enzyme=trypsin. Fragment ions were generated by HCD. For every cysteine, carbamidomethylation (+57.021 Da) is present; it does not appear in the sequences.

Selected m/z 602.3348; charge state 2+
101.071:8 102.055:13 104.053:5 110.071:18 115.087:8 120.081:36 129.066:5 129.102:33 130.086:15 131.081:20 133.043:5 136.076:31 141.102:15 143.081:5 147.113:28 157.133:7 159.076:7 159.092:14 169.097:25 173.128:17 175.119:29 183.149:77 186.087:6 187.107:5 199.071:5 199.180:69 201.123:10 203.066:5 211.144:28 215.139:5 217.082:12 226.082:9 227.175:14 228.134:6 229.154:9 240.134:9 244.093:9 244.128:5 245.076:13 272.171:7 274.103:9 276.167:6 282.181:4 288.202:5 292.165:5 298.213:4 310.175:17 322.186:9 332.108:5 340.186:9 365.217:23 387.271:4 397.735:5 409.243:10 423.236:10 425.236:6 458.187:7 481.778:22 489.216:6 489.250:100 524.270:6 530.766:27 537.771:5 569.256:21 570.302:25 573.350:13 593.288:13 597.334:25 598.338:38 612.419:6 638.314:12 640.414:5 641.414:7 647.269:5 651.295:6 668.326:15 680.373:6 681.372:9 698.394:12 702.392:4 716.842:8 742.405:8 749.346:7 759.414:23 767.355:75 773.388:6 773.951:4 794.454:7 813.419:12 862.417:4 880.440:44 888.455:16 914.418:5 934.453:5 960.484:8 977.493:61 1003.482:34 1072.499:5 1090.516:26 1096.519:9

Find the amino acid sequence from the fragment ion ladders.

The 2+ precursor ion, m/z 602.3348, has neutral mass 1202.655 Da.

y ladder, read from the C-terminal end, beginning with water plus a proton (19.018):
y1 147.113: +128.095 = K
y2 310.175: +163.062 = Y
y3 409.243: +99.068 = V
y4 524.270: +115.027 = D
y5 638.314: +114.044 = N
y6 767.355: +129.041 = E
y7 880.440: +113.085 = L/I
y8 977.493: +97.053 = P
From the last y ion to the whole peptide (MH+): 226.17 = maybe L/I + L/I

These singly charged ions give only part of the sequence: [226.17 Da]PLENDVYK. L is written for L/I.

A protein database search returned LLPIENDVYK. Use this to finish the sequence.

226.17 Da is LL, whose residues add up to 226.168.
Peptide mass: 1202.655 Da (calculated).

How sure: almost certain
Marked peaks: 147.113 [y1] | 310.175 [y2] | 409.243 [y3] | 524.270 [y4] | 638.314 [y5] | 767.355 [y6] | 880.440 [y7] | 977.493 [y8] | 489.250 [y8++] | 227.175 [b2] | 129.102 [y1-H2O] | 130.086 [y1-NH3] | 292.165 [y2-H2O] | 749.346 [y6-H2O] | 199.180 [a2] | 340.186 [int. PIE] | 458.187 [int. ENDV] | 569.256 [int. PIEND] | 668.326 [int. PIENDV] | 102.055 [E immonium] | 136.076 [Y immonium]